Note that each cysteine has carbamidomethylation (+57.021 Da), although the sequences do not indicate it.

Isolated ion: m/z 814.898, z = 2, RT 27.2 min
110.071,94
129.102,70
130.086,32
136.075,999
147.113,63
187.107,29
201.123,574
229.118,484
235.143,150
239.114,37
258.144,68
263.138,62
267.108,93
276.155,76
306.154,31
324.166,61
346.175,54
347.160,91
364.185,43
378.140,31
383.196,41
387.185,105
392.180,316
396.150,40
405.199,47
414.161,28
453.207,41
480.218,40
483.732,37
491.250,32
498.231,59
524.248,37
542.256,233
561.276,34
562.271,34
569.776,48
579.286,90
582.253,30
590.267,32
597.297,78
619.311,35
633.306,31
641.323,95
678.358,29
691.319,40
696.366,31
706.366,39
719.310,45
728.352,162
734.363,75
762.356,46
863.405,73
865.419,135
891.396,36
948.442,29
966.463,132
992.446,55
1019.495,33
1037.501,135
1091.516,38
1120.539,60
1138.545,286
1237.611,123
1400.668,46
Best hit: DLYVTATHSVHEEK [secure]
PTMs: none
Calculated monoisotopic mass: 1627.7842 Da
Share of listed intensity explained: 82%
Backbone bonds with an ion: 12 of 13
Order not shown by the fragments: D1-L2
Explained peaks: 110.071 is Imm-H, 129.102 is y1-18, 130.086 is y1-17, 136.075 is Imm-Y, 147.113 is y1, 187.107 is int SV, 201.123 is a2, 229.118 is b2, 235.143 is int YV-28, 239.114 is int TH, 258.144 is y2-18, 263.138 is int YV, 267.108 is int HE, 276.155 is y2, 306.154 is int HSV-18, 324.166 is int HSV, 364.185 is a3, 378.140 is int HEE-18, 387.185 is y3-18, 392.180 is b3, 396.150 is int HEE, 405.199 is y3, 453.207 is int SVHE, 483.732 is y8^2+, 491.250 is b4, 524.248 is y4-18, 542.256 is y4, 569.776 is y10^2+, 619.311 is y11^2+, 641.323 is y5, 728.352 is y6, 865.419 is y7, 948.442 is y8-18, 966.463 is y8, 1019.495 is y9-18, 1037.501 is y9, 1120.539 is y10-18, 1138.545 is y10, 1237.611 is y11, 1400.668 is y12

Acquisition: Sample details: run type: standard. Tandem mass spectra were obtained by HCD. No biological sample was used; the peptides were synthesised.